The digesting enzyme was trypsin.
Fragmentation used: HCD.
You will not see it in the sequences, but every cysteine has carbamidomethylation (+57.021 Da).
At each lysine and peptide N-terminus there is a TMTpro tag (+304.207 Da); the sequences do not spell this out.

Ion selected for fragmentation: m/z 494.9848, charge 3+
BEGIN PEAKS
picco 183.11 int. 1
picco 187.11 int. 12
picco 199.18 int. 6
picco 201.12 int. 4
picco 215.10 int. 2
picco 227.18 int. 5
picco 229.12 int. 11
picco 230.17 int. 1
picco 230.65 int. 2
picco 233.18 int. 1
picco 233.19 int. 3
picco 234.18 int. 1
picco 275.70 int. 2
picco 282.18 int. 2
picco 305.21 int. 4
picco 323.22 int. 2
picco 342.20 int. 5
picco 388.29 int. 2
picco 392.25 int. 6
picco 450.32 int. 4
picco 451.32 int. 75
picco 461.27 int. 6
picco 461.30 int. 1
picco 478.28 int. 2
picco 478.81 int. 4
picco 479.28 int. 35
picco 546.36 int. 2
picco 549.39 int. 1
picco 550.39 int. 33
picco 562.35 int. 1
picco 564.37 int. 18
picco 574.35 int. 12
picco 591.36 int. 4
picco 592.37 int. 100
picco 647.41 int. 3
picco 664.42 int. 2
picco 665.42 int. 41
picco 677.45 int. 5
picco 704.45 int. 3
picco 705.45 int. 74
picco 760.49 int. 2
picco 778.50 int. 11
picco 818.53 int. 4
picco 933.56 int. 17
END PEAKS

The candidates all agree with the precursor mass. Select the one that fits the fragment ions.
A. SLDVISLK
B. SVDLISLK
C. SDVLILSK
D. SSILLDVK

(D)
Compare the matched b and y ions: 3 for A, 3 for B, 3 for C and 12 for D.

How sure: high
Fragment assignments:
451.32: y1
550.39: y2
275.70: y2^2
665.42: y3
778.50: y4
546.36: y7^2
392.25: b1
479.28: b2
592.37: b3
705.45: b4
818.53: b5
933.56: b6
647.41: y3-18
760.49: y4-18
461.27: b2-18
574.35: b3-18
564.37: a3
677.45: a4
183.11: internal SI-18
187.11: internal DV-28
199.18: internal IL-28
201.12: internal SI
215.10: internal DV
227.18: internal IL
229.12: internal LD
342.20: internal LLD